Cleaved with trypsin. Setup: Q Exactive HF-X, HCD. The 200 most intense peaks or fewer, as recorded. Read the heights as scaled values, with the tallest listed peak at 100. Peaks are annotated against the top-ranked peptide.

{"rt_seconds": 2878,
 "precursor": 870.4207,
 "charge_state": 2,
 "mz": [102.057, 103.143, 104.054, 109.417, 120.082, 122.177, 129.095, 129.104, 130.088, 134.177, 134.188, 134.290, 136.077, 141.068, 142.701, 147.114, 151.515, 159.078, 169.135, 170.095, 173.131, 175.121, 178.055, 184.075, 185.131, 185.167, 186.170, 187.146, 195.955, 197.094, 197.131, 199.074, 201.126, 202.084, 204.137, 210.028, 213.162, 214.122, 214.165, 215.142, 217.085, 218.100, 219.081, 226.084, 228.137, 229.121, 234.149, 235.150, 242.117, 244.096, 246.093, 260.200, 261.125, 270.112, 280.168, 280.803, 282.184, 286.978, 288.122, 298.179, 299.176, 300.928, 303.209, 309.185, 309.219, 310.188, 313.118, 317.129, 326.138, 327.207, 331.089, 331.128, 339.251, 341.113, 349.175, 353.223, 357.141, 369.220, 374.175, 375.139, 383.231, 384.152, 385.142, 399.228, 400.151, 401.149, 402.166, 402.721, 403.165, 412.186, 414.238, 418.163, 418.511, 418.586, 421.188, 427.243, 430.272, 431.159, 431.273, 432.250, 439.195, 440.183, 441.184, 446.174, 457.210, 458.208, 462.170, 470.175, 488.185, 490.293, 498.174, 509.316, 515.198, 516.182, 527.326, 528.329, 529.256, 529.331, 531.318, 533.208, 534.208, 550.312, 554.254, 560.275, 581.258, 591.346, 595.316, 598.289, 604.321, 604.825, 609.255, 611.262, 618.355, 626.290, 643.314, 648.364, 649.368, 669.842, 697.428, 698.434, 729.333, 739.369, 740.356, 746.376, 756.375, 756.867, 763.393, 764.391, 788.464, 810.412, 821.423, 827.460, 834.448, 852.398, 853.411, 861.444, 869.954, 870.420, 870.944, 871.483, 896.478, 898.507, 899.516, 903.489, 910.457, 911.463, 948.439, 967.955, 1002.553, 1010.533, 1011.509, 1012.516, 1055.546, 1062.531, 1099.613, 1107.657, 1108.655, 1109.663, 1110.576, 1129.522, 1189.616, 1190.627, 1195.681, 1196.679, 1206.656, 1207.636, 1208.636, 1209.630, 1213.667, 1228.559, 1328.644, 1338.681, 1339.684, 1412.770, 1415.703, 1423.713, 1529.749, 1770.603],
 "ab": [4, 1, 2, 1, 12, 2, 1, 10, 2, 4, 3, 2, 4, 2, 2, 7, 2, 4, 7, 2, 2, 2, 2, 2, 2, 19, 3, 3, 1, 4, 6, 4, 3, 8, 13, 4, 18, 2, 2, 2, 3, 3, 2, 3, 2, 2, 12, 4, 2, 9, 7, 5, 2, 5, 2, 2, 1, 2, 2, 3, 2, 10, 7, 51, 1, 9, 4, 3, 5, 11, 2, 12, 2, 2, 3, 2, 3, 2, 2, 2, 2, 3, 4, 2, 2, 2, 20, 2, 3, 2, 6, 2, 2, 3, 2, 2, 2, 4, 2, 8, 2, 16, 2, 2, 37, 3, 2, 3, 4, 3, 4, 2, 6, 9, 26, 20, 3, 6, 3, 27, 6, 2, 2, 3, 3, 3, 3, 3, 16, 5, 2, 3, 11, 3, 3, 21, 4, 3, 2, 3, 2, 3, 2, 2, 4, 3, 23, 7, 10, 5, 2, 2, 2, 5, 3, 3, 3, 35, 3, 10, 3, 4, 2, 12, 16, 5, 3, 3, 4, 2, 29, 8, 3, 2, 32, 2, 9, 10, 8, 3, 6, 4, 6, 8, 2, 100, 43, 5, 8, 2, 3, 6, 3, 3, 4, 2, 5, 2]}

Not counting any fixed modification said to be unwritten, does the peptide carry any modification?
Yes. Modification(s): deamidation on N10.

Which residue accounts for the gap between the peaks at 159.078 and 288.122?
The separation is 129.044, consistent with glutamate (E) at residue mass 129.043.

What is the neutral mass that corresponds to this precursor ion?
Using (m/z − 1.00728) × 2, the mass is 1738.827 Da.

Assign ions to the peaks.
1207.64 y11
1208.64 y11+i
870.42 parent^2
1011.51 y9
533.21 b5
763.39 y7
648.36 y6
402.17 b4
910.46 y8
604.32 y11^2
331.13 internal-SEN
120.08 imm F
129.10 y1-H2O
516.18 b5-NH3
1012.52 y9+i
1110.58 y10
764.39 y7+i
147.11 y1
1189.62 y11-H2O
534.21 b5+i
1338.68 y12
515.20 b5-H2O
604.83 y11^2+i
1209.63 y11+2i
260.20 y2
911.46 y8+i
270.11 b3-H2O
102.06 imm E
1190.63 y11-H2O+i
649.37 y6+i
385.14 b4-NH3
159.08 b2
313.12 internal-SEN-H2O
403.17 b4+i
384.15 b4-H2O
560.28 internal-PVTFN[Deamidated]
1339.68 y12+i
669.84 y12^2
591.35 y5
298.18 internal-PVT
595.32 y11-H2O^2
490.29 y4
375.14 internal-ENM
280.17 internal-PVT-H2O
130.09 y1-NH3
462.17 internal-SENM
729.33 b7
141.07 b2-H2O
288.12 b3
104.05 imm M

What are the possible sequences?
* ASENMPVTFN[Deamidated]GTTELK [high, 99%]

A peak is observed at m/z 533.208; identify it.
It is b5 at m/z 533.208: the first 5 residues (ASENM), charge 1+.

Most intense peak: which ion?
m/z: 1207.636 | Ion: y11 | Description: the last 11 residues (PVTFNGTTELK), charge 1+